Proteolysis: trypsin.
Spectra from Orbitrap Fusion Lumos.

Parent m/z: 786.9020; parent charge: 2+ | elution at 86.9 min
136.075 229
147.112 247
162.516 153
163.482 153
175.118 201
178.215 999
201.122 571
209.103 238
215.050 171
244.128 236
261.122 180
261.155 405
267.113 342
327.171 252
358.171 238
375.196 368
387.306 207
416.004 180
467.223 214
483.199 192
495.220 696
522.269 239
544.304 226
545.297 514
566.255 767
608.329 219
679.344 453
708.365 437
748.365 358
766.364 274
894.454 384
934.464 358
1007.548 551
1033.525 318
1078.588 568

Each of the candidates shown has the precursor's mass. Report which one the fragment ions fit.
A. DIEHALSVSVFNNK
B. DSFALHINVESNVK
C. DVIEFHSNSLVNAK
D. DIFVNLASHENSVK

It is A, DIEHALSVSVFNNK.

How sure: confident, 99%
Peaks accounted for: 147.112 [y1]; 261.155 [y2]; 375.196 [y3]; 522.269 [y4]; 708.365 [y6]; 894.454 [y8]; 1007.548 [y9]; 1078.588 [y10]; 608.329 [y11^2]; 495.220 [b4]; 566.255 [b5]; 679.344 [b6]; 766.364 [b7]; 244.128 [y2-NH3]; 358.171 [y3-NH3]; 748.365 [b7-H2O]; 934.464 [b9-H2O]; 1033.525 [b10-H2O]; 201.122 [a2]; 467.223 [a4]; 209.103 [internal-HA]